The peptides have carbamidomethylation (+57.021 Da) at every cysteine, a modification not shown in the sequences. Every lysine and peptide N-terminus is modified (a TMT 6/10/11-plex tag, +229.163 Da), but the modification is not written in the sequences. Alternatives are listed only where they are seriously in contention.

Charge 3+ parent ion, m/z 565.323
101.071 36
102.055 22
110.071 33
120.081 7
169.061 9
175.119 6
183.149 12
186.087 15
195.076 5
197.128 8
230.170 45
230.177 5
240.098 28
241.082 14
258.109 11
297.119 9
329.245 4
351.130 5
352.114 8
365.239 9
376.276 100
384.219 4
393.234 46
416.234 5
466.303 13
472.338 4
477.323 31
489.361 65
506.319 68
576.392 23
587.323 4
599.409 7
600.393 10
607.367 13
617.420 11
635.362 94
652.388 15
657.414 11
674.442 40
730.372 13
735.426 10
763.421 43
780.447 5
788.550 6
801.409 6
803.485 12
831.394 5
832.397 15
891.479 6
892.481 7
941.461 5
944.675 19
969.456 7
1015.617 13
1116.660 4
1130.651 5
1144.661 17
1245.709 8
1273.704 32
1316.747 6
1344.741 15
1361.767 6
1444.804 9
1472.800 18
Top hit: YLEQQEGQLK
Confidence: 99%
PTMs: only the fixed ones
Theoretical neutral mass: 1692.9452 Da
Explained intensity: 62%
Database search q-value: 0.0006
Protein: Involucrin (IVL, P07476)
Organism: Homo sapiens
Measured neutral mass: 1692.947 Da
Fragment matches: {"101.071": "Imm-Q", "102.055": "Imm-E", "186.087": "internal GQ", "230.170": "tag ion", "240.098": "internal EQ-H2O", "258.109": "internal EQ", "365.239": "a(1)", "376.276": "y(1)", "393.234": "b(1)", "472.338": "y(2)-NH3", "489.361": "y(2)", "506.319": "b(2)", "599.409": "y(3)-H2O", "600.393": "y(3)-NH3", "607.367": "a(3)", "617.420": "y(3)", "635.362": "b(3)", "657.414": "y(4)-NH3", "674.442": "y(4)", "735.426": "a(4)", "763.421": "b(4)", "803.485": "y(5)", "891.479": "b(5)"}

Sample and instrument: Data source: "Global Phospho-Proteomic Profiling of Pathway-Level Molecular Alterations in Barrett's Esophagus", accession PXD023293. The material is from Homo sapiens. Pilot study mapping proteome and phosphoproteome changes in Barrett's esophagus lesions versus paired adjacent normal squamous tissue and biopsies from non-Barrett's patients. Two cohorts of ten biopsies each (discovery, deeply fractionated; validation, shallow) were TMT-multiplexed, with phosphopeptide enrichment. The sample: material: esophageal biopsy; multiplexed: Barrett's esophagus, paired adjacent normal and non-Barrett's control biopsies. Digestion protease: trypsin. The instrument in this experiment was Q Exactive HF-X. Processing: isotope clusters collapsed and converted to charge 1; other peaks left as measured.